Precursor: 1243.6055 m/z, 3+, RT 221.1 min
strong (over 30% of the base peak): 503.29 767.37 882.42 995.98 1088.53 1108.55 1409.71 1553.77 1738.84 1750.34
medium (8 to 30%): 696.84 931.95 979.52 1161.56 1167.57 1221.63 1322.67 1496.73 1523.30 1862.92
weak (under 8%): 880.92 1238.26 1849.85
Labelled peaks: 503.29 y4, 979.52 y8, 1108.55 y9 +E, 1221.63 y10 +L, 1322.67 y11 +T, 1409.71 y12 +S, 1496.73 y13 +S, 1553.77 y14 +G, 1738.84 y16 +GQ, 696.84 b13++, 882.42 b16++ +IEE, 1862.92 b17 +V, 931.95 b17++, 995.98 b18++ +Q, 1088.53 b20++ +GQ
Proposed sequence: VMPSISHFHLGADIEEVQGQGSSTLEDTFIDQLK
Chance of being right: 90%
Could also be: -
Modified residues: none; Theoretical neutral mass: 3727.8040 Da; Error: -2.5 ppm; Intensity explained: 81%; Bond coverage: 12 of 33; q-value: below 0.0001; Taxon: Pseudomonas putida; Order not shown by the fragments: V1-D13, I14-E16, G19-Q20, D27-I30, D31-K34

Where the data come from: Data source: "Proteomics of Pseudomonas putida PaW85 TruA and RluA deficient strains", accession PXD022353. Biological source: Pseudomonas putida KT2440. Sample conditions: strain: PaW85 (KT2440 isogenic); material: whole cells; genotype: rluA deletion; medium: M9 glucose + casamino acids; time: mid-log phase. Proteolysis: trypsin. Instrument | LTQ Orbitrap XL.